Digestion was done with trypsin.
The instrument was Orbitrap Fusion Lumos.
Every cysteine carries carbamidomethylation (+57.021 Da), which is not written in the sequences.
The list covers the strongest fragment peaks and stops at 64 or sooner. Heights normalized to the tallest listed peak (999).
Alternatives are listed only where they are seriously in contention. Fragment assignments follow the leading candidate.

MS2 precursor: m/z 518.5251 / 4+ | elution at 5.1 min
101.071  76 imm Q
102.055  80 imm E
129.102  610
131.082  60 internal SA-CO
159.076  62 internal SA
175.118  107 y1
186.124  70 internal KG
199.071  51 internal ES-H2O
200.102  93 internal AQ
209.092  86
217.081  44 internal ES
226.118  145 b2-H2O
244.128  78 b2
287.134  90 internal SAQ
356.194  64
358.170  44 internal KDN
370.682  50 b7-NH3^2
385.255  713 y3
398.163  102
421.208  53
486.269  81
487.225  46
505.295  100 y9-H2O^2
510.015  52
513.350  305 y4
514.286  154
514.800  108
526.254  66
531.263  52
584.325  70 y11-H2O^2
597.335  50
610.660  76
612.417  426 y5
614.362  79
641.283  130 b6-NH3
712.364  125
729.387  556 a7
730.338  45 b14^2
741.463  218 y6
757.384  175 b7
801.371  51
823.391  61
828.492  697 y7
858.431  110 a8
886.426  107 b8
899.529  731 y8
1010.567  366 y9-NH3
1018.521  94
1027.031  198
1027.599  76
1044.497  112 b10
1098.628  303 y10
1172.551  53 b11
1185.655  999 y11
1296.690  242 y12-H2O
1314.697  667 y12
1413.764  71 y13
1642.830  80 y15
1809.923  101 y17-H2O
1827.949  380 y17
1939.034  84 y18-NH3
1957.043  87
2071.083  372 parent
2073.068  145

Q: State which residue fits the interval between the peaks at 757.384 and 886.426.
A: It works out to 129.042, which fits glutamate (E) (residue mass 129.043).

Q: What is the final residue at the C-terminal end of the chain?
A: R, that is, arginine.

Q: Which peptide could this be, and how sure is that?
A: DKGKDNVESAQASEVKPLR (0.85) / KDGKDNVESAQASEVKPLR (0.10)